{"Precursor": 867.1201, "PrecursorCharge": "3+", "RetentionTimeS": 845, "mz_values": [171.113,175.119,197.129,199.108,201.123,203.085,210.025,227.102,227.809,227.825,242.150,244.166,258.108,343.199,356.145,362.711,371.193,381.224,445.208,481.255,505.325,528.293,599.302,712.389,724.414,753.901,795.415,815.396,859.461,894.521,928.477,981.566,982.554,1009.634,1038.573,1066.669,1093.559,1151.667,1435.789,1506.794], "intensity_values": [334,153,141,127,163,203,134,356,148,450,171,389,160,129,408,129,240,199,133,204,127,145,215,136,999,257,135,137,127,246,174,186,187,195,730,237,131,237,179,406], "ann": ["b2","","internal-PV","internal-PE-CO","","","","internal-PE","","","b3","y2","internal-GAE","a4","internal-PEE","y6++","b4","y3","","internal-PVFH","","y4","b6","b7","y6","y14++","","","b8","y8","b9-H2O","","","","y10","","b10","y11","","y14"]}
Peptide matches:
#1 LGAELDLFSFPEELGSGLPVFHPK (99%)
Modified residues: none
Chemical formula: C123H183N27O35
Theoretical neutral mass: 2598.3370 Da
Intensity explained: 71%
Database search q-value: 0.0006
Precursor neutral mass: 2598.338 Da

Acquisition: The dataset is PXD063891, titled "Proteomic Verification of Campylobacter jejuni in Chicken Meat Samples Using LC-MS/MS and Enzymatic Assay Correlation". Bacterial colonies isolated from retail chicken meat, screened with a chromogenic hippuricase assay for Campylobacter jejuni, were analysed by shotgun proteomics to verify species identity. Isolates with both positive and negative enzymatic results were included. Sample conditions: material: bacterial colonies isolated from retail chicken meat; medium: selective agar, microaerobic, 37 °C; extract: whole-cell lysate, in-gel trypsin digest. Proteolytic enzyme: trypsin. Acquired on Orbitrap Exploris 240.